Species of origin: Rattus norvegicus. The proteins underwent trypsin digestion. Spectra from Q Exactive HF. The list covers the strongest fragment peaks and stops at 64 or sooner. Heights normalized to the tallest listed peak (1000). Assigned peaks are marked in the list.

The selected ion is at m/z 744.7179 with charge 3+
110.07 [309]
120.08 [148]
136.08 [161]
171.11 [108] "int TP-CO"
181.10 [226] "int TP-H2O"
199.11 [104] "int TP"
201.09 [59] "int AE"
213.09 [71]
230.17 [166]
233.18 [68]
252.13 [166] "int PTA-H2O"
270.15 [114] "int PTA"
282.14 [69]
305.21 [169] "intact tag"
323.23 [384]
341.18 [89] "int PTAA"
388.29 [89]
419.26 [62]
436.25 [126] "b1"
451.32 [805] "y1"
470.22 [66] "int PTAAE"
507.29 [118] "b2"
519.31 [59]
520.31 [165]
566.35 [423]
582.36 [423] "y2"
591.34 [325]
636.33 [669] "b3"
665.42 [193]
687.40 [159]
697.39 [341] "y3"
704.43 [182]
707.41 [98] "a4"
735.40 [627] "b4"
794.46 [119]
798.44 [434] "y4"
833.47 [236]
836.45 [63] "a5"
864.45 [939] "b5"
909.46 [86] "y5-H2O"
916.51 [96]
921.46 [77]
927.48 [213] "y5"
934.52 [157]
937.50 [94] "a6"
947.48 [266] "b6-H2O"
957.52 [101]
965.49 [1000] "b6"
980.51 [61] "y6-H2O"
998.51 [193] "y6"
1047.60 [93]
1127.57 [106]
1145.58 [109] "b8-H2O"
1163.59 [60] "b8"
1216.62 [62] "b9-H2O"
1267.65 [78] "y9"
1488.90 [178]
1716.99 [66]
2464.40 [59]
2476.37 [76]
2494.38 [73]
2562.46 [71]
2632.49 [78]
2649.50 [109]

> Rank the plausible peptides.
- [TMTpro]-MAEVETPTAAETDMK[TMTpro]	99%

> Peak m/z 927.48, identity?
Ion: y5. m/z: 927.48. Corresponds to the last 5 residues (ETDMK), charge 1+.

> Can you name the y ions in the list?
y1, y2, y3, y4, y5, y6 and y9.